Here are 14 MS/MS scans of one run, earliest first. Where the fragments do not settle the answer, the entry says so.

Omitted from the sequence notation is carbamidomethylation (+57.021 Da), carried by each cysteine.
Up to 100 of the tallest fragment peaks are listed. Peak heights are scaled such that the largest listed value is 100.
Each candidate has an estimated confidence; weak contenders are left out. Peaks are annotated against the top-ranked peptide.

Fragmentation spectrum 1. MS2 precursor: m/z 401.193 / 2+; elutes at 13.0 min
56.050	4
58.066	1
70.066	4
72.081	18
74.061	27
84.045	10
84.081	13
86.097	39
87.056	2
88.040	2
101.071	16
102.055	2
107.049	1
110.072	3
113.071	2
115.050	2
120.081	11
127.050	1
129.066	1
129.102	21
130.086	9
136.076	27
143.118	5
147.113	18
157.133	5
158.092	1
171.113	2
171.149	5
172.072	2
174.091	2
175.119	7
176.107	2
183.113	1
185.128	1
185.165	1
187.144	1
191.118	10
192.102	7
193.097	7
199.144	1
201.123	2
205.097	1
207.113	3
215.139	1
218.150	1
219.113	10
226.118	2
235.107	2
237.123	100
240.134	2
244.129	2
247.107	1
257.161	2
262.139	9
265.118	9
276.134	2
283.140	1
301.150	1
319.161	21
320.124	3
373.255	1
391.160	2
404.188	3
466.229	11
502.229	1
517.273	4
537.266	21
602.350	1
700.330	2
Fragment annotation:
- immonium T, 74.061
- immonium K-NH3, 84.081
- immonium D, 88.040
- immonium F, 120.081
- y1-H2O, 129.102
- y1-NH3, 130.086
- immonium Y, 136.076
- y1, 147.113
- AF-CO internal, 191.118
- FG internal, 205.097
- AF internal, 219.113
- a2, 237.123
- y2-H2O, 244.129
- b2-H2O, 247.107
- y2, 262.139
- b2, 265.118
- AFG internal, 276.134
- y3-H2O, 301.150
- y3, 319.161
- FGD internal, 320.124
- AFGD internal, 391.160
- y4, 466.229
- y5, 537.266
Likeliest peptide: YTAFGDK
Reliability: fairly high
Lower-ranked matches: none
Explained intensity: 64%; Bond coverage: 5 of 6; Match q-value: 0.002

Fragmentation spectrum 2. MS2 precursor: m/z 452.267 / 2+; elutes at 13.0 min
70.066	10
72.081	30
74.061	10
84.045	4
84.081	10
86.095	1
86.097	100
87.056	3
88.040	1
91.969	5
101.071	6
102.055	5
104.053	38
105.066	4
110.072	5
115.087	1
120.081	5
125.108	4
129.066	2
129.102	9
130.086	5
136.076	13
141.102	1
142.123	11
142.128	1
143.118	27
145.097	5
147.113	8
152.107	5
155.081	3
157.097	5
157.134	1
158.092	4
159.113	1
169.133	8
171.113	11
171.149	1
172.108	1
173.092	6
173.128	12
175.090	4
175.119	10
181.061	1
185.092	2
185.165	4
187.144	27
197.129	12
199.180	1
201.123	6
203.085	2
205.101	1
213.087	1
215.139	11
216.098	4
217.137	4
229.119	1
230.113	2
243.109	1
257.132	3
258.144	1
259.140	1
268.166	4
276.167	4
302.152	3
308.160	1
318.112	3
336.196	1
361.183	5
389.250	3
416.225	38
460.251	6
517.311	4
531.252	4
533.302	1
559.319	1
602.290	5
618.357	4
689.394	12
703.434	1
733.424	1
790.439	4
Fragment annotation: nothing assigned
Likeliest peptide: no reliable match

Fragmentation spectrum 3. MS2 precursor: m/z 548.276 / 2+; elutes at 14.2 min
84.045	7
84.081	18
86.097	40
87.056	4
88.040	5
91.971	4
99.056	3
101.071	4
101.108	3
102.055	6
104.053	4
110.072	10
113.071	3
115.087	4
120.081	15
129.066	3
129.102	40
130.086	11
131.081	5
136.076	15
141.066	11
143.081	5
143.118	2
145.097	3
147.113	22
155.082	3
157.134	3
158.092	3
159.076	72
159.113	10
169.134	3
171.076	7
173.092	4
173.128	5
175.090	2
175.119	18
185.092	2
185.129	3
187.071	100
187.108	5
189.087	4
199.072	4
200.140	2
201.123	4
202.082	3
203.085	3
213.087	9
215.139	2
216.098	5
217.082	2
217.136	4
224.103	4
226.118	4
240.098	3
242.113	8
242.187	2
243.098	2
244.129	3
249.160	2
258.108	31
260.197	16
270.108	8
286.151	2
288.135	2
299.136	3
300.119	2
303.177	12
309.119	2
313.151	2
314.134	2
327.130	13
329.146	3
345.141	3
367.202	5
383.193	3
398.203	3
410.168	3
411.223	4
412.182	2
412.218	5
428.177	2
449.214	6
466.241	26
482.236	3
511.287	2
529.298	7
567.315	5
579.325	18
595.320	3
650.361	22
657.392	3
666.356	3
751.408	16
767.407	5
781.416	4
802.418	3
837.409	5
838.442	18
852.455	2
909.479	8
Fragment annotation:
- immonium L/I, 86.097
- a1, 88.040
- GA-CO internal, 101.071
- AA-CO internal, 115.087
- GA internal, 129.066
- immonium Y, 136.076
- AA internal, 143.081
- TA-CO internal, 145.097
- TA-H2O internal, 155.082
- AI-CO internal, 157.134
- y1-NH3, 158.092
- a2, 159.076
- ST-H2O internal, 171.076
- TA internal, 173.092
- y1, 175.119
- AI internal, 185.129
- b2, 187.071
- ST internal, 189.087
- b3-H2O, 240.098
- b3, 258.108
- y3-NH3, 286.151
- y3, 303.177
- b4-H2O, 327.130
- b4, 345.141
- y7-H2O 2+, 367.202
- b5-H2O, 428.177
- y4-NH3, 449.214
- y4, 466.241
- y5, 579.325
- y6, 650.361
- y7, 751.408
- y8, 838.442
- y9, 909.479
Likeliest peptide: DAASTAIYGAR
Reliability: high
Lower-ranked matches: none
Explained intensity: 57%; Bond coverage: 8 of 10; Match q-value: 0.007

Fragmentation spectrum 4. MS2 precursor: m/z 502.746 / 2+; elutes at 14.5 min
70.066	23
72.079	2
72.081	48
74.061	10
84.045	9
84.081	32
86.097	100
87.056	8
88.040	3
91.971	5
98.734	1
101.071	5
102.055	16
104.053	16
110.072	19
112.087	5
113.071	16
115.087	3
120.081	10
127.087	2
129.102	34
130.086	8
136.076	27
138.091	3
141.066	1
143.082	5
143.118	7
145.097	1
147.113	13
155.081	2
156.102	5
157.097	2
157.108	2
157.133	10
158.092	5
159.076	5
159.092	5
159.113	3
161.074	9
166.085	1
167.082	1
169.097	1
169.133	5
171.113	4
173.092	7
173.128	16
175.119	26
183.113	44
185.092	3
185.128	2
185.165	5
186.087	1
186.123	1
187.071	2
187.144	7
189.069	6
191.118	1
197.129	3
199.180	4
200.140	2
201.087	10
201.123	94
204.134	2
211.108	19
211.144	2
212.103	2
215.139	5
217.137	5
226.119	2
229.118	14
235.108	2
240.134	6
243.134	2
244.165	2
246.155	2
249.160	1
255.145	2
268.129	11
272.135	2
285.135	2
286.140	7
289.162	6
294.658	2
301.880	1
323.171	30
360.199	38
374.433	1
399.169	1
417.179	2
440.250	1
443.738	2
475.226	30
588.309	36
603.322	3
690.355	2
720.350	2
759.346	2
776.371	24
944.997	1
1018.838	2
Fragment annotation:
- immonium V, 72.081
- immonium E-H2O, 84.045
- immonium L/I, 86.097
- immonium N, 87.056
- immonium D, 88.040
- a1, 102.055
- immonium M, 104.053
- immonium R-NH3, 112.087
- VG-CO internal, 129.102
- VG internal, 157.097
- y1-H2O, 157.108
- y1-NH3, 158.092
- DA-CO internal, 159.076
- GM-CO internal, 161.074
- y1, 175.119
- AN internal, 186.087
- DA internal, 187.071
- GM internal, 189.069
- a2, 201.123
- b2-H2O, 211.108
- b2, 229.118
- b3-H2O, 268.129
- y2-NH3, 272.135
- b3, 286.140
- y2, 289.162
- y5 2+, 294.658
- y3, 360.199
- b4-H2O, 399.169
- b4, 417.179
- y4, 475.226
- y5, 588.309
- y7-NH3, 759.346
- y7, 776.371
Likeliest peptide: EVGMLDANR
Reliability: high
Lower-ranked matches: none
Explained intensity: 58%; Bond coverage: 7 of 8; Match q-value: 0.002

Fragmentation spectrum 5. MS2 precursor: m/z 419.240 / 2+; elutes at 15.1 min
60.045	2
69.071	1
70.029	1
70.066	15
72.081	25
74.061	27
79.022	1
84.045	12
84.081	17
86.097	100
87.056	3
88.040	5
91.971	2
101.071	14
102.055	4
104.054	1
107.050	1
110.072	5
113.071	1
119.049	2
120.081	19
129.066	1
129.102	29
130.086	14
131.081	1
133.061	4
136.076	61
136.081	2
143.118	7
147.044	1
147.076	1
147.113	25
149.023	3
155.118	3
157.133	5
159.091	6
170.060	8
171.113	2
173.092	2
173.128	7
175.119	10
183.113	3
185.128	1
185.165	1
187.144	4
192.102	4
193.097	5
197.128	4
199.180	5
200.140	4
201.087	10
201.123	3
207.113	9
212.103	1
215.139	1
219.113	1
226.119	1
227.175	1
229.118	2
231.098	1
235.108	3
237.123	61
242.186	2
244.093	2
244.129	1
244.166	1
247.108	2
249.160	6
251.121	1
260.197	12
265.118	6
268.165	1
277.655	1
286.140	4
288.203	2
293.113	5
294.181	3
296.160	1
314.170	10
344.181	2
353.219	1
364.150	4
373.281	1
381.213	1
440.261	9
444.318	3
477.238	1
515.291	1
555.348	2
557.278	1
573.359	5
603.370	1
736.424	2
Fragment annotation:
- a1, 74.061
- immonium E-H2O, 84.045
- immonium K-NH3, 84.081
- immonium L/I, 86.097
- immonium E, 102.055
- y1-H2O, 129.102
- y1-NH3, 130.086
- immonium Y, 136.076
- y1, 147.113
- AI-CO internal, 157.133
- EA-CO internal, 173.092
- AI internal, 185.128
- II-CO internal, 199.180
- EA internal, 201.087
- II internal, 227.175
- a2, 237.123
- y2-H2O, 242.186
- b2-H2O, 247.108
- y2, 260.197
- b2, 265.118
- YE internal, 293.113
- EAI-H2O internal, 296.160
- EAI internal, 314.170
- YEA internal, 364.150
- y3, 373.281
- y4, 444.318
- y5-H2O, 555.348
- y5, 573.359
- y6, 736.424
Likeliest peptide: TYEAIIK
Reliability: fairly high
Lower-ranked matches: none
Explained intensity: 64%; Bond coverage: 6 of 6; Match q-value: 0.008

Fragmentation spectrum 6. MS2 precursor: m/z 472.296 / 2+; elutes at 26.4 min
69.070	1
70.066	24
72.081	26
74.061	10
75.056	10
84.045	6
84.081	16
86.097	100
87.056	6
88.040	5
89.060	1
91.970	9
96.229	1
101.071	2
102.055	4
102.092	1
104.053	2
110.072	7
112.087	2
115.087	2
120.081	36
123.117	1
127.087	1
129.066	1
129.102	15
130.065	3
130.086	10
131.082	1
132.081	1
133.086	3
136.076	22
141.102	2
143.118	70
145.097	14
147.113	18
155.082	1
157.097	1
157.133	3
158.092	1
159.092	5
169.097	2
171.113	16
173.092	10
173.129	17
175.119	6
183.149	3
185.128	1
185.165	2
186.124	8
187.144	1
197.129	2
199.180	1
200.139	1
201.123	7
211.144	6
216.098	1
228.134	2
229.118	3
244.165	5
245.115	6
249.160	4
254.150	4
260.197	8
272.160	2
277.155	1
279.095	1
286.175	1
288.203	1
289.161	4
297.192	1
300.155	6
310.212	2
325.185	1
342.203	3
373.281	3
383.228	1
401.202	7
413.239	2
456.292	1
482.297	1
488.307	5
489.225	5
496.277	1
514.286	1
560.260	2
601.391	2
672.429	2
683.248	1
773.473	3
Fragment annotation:
- immonium V, 72.081
- a1, 74.061
- immonium E-H2O, 84.045
- immonium K-NH3, 84.081
- immonium L/I, 86.097
- immonium E, 102.055
- y1-H2O, 129.102
- y1-NH3, 130.086
- a2, 145.097
- y1, 147.113
- b2-H2O, 155.082
- b2, 173.092
- a3, 244.165
- b3-H2O, 254.150
- y2, 260.197
- b3, 272.160
- AVE internal, 300.155
- y3, 373.281
- b4, 401.202
- EVAL internal, 413.239
- y6, 672.429
Likeliest peptide: TAVEVALIK
Reliability: medium
Lower-ranked matches: none

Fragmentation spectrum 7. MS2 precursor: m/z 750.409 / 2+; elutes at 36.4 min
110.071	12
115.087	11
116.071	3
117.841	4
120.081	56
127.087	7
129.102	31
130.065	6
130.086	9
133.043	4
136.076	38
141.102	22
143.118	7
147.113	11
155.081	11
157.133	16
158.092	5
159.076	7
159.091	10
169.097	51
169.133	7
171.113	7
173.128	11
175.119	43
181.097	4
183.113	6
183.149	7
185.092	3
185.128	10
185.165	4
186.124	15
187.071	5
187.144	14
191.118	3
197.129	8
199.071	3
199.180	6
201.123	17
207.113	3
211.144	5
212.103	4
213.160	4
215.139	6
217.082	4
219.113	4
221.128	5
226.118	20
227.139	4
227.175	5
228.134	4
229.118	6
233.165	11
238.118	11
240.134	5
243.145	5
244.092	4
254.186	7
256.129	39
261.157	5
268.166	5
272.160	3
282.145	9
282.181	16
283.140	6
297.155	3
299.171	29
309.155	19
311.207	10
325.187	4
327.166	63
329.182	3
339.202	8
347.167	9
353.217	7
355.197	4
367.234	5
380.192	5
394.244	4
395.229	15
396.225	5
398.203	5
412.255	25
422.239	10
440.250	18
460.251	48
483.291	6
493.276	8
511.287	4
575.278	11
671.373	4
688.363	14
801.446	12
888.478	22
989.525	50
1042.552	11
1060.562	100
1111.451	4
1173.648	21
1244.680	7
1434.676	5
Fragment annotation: nothing assigned
Likeliest peptide: unknown

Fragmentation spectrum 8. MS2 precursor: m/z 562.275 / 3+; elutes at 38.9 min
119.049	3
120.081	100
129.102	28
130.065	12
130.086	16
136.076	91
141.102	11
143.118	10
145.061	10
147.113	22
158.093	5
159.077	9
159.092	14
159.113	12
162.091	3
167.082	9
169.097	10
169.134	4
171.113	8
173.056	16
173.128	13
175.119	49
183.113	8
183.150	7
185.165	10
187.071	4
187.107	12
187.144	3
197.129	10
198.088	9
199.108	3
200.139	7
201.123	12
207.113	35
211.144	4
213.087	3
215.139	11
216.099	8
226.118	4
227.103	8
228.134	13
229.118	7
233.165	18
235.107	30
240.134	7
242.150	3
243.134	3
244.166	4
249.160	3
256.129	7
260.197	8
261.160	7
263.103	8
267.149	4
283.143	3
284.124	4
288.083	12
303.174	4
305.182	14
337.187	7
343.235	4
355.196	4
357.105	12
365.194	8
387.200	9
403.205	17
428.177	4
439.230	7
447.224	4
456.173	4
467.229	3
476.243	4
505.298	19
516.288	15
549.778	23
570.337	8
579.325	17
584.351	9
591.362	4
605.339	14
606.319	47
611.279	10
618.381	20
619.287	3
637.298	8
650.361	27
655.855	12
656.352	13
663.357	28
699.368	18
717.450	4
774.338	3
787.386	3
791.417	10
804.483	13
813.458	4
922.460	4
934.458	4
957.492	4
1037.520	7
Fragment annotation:
- immonium F, 120.081
- a2, 145.061
- y1-NH3, 158.093
- b2, 173.056
- y1, 175.119
- b3, 288.083
- b4-H2O, 357.105
- y3, 387.200
- b5-H2O, 456.173
- y7 2+, 476.243
- y8 2+, 549.778
- y9 2+, 606.319
- y10 2+, 655.855
- y10 2+ 13C, 656.352
- y11 2+, 699.368
- y6-NH3, 787.386
- y7-NH3, 934.458
Likeliest peptide: DGDSVIFFNFRPDR
Reliability: high
Lower-ranked matches: none
Explained intensity: 28%; Bond coverage: 8 of 13; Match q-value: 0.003

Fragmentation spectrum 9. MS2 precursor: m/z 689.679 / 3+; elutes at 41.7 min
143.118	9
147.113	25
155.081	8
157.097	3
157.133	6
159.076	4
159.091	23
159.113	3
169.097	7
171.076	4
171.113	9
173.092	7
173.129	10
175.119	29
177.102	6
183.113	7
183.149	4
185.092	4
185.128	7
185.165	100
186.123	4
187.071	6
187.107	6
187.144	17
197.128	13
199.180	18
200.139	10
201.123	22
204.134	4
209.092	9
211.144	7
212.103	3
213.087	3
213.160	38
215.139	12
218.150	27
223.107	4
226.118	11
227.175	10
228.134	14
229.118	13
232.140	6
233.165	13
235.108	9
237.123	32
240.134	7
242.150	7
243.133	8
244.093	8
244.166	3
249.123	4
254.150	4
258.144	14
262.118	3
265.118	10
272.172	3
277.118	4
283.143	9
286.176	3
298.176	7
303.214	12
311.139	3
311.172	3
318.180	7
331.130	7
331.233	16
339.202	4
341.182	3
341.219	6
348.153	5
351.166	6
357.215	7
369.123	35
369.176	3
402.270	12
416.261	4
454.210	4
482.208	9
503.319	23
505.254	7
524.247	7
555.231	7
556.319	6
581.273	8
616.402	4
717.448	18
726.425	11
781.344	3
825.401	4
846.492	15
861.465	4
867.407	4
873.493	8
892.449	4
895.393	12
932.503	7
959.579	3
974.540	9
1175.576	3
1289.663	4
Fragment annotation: nothing assigned
Likeliest peptide: no reliable match

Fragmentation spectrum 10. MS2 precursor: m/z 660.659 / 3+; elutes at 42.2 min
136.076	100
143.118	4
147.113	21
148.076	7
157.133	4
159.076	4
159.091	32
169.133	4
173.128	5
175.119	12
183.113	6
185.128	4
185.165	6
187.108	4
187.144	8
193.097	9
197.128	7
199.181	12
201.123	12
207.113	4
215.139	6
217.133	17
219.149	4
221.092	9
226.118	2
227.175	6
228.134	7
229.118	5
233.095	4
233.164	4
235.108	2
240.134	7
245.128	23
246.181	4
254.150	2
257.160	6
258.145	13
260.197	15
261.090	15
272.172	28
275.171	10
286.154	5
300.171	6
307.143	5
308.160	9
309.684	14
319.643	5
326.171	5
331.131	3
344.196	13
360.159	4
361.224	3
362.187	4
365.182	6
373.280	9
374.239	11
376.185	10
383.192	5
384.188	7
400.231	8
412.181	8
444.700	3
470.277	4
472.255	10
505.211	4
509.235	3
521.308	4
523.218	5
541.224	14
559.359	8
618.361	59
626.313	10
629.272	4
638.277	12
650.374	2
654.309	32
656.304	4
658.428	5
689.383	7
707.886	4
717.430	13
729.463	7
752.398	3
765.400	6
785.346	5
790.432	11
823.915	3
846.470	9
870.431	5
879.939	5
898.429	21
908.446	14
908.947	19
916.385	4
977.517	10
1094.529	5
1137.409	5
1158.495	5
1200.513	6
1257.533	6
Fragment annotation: nothing assigned
Likeliest peptide: unidentified

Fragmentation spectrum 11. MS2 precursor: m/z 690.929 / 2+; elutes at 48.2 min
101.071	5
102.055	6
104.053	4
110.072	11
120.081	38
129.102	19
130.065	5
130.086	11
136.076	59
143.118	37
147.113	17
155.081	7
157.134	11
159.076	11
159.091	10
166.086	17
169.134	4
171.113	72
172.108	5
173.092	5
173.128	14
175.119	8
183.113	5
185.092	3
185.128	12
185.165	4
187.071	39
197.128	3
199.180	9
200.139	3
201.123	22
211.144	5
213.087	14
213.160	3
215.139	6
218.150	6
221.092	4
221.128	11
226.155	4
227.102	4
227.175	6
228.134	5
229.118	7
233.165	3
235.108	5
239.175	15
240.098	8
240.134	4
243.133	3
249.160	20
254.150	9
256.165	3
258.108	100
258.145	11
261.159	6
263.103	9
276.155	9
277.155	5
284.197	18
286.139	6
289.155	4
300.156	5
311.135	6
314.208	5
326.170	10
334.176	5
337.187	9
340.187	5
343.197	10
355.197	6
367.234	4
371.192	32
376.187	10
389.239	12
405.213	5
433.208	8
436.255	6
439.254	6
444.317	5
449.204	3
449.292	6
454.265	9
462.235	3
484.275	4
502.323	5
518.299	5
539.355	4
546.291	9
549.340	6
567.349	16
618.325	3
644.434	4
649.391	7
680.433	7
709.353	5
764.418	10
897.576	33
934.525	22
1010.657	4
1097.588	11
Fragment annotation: nothing assigned
Likeliest peptide: unknown

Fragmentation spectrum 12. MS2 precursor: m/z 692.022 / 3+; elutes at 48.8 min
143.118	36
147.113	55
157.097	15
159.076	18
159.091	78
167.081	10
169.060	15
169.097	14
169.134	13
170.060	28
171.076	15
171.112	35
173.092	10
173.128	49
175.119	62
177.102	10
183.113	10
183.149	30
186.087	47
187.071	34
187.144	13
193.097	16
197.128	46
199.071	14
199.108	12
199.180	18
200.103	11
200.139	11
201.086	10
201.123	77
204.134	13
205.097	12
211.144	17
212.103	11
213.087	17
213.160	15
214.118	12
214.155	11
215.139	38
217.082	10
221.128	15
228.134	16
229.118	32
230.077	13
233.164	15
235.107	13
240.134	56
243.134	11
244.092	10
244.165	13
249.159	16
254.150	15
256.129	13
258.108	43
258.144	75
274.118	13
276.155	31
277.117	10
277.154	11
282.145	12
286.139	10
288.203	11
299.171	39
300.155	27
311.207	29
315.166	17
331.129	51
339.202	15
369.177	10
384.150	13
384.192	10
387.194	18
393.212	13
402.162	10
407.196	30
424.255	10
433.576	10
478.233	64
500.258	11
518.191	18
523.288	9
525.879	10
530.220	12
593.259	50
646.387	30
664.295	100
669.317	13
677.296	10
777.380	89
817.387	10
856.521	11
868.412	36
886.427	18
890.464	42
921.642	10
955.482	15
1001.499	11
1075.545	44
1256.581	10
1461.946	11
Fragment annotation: nothing assigned
Likeliest peptide: not identified

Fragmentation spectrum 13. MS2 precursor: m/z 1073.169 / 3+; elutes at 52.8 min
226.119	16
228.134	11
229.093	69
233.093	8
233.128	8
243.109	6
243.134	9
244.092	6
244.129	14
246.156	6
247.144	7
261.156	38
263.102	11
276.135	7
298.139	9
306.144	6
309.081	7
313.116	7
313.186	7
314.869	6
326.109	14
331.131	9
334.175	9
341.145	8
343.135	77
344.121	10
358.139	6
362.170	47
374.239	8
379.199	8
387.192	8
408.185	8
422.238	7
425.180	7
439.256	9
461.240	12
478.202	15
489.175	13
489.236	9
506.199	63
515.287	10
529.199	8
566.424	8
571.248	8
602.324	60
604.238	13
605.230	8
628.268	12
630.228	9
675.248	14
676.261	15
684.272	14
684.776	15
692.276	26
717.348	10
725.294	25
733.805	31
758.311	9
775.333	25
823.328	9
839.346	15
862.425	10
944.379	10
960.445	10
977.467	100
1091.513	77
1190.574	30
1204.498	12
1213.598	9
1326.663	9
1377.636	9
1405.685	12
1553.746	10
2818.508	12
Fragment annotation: nothing assigned
Likeliest peptide: unidentified

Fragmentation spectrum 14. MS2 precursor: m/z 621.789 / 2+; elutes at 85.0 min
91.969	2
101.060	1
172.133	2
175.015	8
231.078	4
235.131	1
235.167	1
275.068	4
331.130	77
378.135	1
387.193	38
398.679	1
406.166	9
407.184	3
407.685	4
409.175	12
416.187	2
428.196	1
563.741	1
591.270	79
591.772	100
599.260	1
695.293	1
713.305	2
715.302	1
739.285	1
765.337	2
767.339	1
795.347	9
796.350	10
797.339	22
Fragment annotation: nothing assigned
Likeliest peptide: no confident match

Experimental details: Proteins were subjected to digestion with trypsin. Fragmentation was carried out by HCD, with Q Exactive as the instrument.